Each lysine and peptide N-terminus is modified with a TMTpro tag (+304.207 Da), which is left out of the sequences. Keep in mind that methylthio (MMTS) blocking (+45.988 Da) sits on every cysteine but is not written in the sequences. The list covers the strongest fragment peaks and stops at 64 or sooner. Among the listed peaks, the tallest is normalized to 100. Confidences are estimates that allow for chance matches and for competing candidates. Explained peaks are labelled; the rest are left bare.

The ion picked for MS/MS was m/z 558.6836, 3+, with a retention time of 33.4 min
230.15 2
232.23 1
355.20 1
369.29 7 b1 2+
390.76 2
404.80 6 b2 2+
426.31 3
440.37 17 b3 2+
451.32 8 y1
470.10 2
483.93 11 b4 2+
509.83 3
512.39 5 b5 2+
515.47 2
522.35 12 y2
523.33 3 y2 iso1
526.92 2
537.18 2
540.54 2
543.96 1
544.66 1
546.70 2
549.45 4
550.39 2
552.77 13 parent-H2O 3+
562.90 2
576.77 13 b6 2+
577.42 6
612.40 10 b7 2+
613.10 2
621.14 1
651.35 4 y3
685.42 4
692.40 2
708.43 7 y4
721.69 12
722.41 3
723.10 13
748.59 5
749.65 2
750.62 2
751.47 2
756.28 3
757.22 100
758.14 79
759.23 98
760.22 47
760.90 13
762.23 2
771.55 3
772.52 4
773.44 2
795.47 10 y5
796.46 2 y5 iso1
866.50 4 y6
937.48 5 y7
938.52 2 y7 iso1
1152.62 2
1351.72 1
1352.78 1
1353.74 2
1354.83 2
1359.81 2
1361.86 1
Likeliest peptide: KAASGEAK
Confidence in the match: very strong
PTMs: only the fixed ones | Molecular formula: C55[13C]21H131N13[15N]6O21 | Explained intensity: 23% | Observed mass: 1673.029 Da

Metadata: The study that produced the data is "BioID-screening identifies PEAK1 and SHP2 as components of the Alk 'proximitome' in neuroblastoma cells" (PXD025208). Taxon: Homo sapiens. The protein sample was treated with trypsin for digestion. The measurements used Orbitrap Fusion Lumos as the mass spectrometer and CID for fragmentation. Fragment tolerance: 0.5 m/z.